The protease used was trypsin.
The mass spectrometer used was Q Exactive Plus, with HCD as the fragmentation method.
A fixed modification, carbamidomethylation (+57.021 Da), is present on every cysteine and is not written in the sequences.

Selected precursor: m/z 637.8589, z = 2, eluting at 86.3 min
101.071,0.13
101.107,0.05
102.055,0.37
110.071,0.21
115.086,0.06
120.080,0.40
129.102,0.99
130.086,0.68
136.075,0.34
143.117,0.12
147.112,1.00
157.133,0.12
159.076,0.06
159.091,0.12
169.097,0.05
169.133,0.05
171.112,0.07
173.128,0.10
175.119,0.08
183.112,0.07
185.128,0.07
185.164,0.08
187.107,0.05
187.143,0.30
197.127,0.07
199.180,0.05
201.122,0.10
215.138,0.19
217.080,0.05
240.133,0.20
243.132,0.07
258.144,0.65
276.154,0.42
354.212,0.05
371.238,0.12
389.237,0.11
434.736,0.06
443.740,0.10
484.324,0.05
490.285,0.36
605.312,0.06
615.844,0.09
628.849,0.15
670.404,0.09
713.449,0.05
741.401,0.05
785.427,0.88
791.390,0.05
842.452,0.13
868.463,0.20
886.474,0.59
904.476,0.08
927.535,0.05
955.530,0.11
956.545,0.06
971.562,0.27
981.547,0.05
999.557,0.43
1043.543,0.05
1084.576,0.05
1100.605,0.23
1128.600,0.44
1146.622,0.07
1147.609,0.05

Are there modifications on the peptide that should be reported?
Modifications to report: none.

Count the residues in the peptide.
Residue count: 10.

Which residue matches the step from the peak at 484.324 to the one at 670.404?
The gap is 186.080, which matches tryptophan (W), residue mass 186.079.

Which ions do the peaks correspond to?
101.107 (K immonium), 102.055 (E immonium), 129.102 (y1-H2O), 130.086 (y1-NH3), 147.112 (y1), 159.091 (W immonium), 187.143 (a2), 197.127 (b2-H2O), 215.138 (b2), 217.080 (int. DT), 243.132 (int. LE), 258.144 (y2-H2O), 276.154 (y2), 354.212 (b3-NH3), 371.238 (b3), 389.237 (y3), 434.736 (b7-H2O++), 443.740 (b7++), 484.324 (b4), 490.285 (y4), 605.312 (y5), 628.849 (p-H2O++), 670.404 (b5), 785.427 (b6), 791.390 (y6), 868.463 (b7-H2O), 886.474 (b7), 904.476 (y7), 971.562 (a8), 981.547 (b8-H2O), 999.557 (b8), 1043.543 (y8-NH3), 1100.605 (a9), 1128.600 (b9)

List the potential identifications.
{"TLRLWDTLEK": "almost certain"}

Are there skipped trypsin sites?
Cleavage was missed after R3, for a total of 1.

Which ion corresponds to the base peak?
The ion observed at m/z 147.112 is y1. It represents the last residue (K), charge 1+.